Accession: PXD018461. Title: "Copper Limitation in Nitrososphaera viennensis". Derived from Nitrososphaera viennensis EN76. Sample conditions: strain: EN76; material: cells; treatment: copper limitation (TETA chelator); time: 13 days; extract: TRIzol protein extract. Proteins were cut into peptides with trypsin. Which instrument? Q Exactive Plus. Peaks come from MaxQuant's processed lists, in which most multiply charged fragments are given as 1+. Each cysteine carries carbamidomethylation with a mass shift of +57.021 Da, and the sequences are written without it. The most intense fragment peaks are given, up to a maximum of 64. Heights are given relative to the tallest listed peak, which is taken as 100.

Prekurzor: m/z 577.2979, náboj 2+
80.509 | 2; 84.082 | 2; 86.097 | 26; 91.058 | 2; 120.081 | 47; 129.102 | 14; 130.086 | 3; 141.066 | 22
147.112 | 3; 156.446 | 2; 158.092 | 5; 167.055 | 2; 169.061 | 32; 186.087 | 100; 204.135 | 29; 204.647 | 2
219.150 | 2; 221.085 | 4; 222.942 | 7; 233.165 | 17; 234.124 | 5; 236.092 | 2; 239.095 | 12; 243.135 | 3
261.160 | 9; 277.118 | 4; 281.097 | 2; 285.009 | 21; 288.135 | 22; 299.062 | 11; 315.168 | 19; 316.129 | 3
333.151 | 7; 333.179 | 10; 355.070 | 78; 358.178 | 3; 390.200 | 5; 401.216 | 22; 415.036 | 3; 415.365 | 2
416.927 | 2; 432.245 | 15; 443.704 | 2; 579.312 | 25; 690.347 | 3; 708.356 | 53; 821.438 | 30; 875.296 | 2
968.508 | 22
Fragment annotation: y1 +K = 147.112, y2 +G = 204.135, y3 +E = 333.179, y4 +V = 432.245, y5 +F = 579.312, y6 +E = 708.356, y7 +L = 821.438, y8 +F = 968.508, b2 +AN = 186.087, b3 +F = 333.151, y1-H2O = 129.102, y1-NH3 = 130.086, y3-H2O = 315.168, y6-H2O = 690.347, b2-NH3 = 169.061, b3-NH3 = 316.129, a2 = 158.092, internal-FL-CO = 233.165, internal-LE = 243.135, internal-FL = 261.160, internal-EF = 277.118, internal-FLE = 390.200, imm K-NH3 = 84.082, imm L/I = 86.097, imm F = 120.081
Assignment: ANFLEFVEGK [very high]
Precursor mass error: -0.2 ppm
Matched intensity: 68%
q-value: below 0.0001
Protein match: Myo-inositol-1-phosphate synthase (ino, A0A060HMU4)
Protein positions: 355-364
Species: Nitrososphaera viennensis
Observed mass: 1152.581 Da